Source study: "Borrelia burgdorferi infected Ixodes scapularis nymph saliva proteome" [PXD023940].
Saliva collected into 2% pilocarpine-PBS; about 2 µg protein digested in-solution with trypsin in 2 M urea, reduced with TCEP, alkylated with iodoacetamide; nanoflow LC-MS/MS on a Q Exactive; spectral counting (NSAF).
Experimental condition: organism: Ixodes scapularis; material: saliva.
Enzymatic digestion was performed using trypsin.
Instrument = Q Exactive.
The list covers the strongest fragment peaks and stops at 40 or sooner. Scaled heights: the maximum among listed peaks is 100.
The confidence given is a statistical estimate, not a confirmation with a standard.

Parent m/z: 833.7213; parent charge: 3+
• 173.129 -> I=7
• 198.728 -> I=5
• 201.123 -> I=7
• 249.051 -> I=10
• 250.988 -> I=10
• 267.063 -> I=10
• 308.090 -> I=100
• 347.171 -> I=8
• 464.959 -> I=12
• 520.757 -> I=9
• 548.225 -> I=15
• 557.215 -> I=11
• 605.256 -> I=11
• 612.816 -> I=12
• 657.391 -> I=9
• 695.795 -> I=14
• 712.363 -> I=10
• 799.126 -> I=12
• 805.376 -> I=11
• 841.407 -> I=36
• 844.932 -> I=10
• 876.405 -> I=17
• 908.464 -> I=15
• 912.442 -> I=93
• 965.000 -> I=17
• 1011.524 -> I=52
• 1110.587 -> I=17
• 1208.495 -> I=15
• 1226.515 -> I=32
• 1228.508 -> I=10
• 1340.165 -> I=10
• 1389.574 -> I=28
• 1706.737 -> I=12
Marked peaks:
557.215,b10²⁺
712.363,y6
841.407,y7
912.442,y8
1011.524,y9
1110.587,y10
1208.495,b11-H2O
1226.515,b11
1389.574,b12
Putative IDs: {"EEGLHGNC[Carbamidomethyl]DTLYVVAEEEGHLK": "90%"}
Modified residues: carbamidomethylation on C8
Chemical formula: C106H163N29O39S
Calculated monoisotopic mass: 2498.1384 Da
Precursor error: +1.5 ppm
Explained intensity: 46%
Bond coverage: 7 of 21
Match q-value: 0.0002
Stretches of unproven order: E1-T10, E17-K22